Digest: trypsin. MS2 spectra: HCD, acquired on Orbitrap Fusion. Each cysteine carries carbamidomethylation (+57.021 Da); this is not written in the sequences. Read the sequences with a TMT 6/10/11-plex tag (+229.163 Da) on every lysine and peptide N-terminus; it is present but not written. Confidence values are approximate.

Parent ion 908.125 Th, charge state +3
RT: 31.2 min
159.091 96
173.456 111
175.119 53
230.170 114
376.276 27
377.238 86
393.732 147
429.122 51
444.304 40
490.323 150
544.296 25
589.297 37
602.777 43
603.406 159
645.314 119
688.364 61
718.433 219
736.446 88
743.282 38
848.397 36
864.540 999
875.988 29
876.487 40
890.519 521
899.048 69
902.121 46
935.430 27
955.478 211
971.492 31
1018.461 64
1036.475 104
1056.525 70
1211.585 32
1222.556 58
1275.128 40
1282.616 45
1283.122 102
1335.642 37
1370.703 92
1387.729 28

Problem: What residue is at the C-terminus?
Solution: Arginine (R)

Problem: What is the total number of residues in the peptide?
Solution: It contains 22 residues.

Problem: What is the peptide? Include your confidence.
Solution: ACQVCSTWIGSGVVSDLNDLRR
Chance of being right: 0.99

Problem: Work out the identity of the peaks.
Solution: 159.091: W immonium | 175.119: y1 | 230.170: intact tag | 393.732: y6^2 | 444.304: y3 | 544.296: y9^2 | 589.297: b3 | 688.364: b4 | 848.397: b5 | 902.121: precursor-H2O^3 | 935.430: b6 | 971.492: y8-NH3 | 1018.461: b7-H2O | 1036.475: b7 | 1211.585: y21^2 | 1222.556: b8 | 1335.642: b9 | 1370.703: y13-NH3 | 1387.729: y13

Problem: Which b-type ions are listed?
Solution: b3, b4, b5, b6, b7, b8 and b9.

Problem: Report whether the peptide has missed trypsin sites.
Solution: Missed cleavages: 1; C-terminal to R21.